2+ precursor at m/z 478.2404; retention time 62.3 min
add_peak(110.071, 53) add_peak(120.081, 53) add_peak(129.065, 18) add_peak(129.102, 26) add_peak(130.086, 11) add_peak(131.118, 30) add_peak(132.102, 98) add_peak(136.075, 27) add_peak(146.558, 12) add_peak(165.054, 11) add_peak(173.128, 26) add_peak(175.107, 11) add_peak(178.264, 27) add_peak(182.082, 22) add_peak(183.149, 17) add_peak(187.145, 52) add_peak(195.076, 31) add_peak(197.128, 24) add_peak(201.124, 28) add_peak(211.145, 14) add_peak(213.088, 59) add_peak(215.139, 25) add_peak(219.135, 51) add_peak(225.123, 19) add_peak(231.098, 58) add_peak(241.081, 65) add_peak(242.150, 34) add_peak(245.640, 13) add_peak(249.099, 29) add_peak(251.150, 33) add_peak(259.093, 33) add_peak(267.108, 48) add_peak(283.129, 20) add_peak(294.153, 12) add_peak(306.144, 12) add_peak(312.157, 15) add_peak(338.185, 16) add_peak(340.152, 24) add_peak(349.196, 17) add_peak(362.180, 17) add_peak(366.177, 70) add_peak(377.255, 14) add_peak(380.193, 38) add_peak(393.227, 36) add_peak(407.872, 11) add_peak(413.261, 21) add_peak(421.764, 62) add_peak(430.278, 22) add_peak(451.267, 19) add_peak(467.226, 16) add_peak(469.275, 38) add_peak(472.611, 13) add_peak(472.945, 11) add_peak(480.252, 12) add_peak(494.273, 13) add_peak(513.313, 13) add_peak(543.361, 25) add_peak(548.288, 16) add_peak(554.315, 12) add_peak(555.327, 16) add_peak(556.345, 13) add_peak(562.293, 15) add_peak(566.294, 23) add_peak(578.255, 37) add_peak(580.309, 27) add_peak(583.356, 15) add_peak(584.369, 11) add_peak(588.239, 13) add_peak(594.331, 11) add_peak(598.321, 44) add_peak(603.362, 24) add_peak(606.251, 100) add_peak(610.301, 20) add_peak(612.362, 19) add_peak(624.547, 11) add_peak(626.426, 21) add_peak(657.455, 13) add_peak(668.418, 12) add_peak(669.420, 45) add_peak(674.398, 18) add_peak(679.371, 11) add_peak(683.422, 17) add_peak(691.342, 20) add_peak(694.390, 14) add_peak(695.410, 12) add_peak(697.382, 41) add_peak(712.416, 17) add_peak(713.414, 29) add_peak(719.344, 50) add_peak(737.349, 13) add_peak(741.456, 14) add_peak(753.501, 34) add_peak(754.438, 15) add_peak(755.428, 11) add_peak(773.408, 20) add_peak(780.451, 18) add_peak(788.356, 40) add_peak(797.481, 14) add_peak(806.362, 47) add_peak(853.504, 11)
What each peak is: 132.102 -> y1 +L; 219.135 -> y2 +S; 469.275 -> y4 +HL; 598.321 -> y5 +E; 697.382 -> y6 +V; 349.196 -> y6^2; 259.093 -> b2 +EE; 737.349 -> b6; 201.124 -> y2-18; 451.267 -> y4-18; 580.309 -> y5-18; 679.371 -> y6-18; 241.081 -> b2-18; 340.152 -> b3-18; 606.251 -> b5-18; 719.344 -> b6-18; 806.362 -> b7-18; 231.098 -> a2; 338.185 -> int. HLS; 362.180 -> int. EHL-18; 366.177 -> int. VEH; 380.193 -> int. EHL; 467.226 -> int. EHLS; 110.071 -> H immonium
Match: EEVEHLSL (0.98)
Monoisotopic mass: 954.4658 Da
Precursor mass error: +0.4 ppm
Cleavages seen: 5 of 7
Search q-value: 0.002
Source protein: S phase cyclin A-associated protein in the endoplasmic reticulum (SCAPER, Q9BY12)
Taxon: Homo sapiens
Neutral mass: 954.466 Da
Stretches of unproven order: H5-L6

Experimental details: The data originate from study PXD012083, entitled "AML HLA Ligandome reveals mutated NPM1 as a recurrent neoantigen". Source organism: Homo sapiens. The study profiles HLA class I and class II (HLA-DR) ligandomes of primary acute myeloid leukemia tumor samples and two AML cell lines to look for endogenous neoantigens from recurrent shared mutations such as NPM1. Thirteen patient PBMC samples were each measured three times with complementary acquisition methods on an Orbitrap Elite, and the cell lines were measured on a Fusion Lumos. Conditions of this sample: clinical group: acute myeloid leukemia; extract: HLA-bound peptides (immunoprecipitation). No digest: the peptides were measured without adding a protease. Fragment ions were generated by HCD.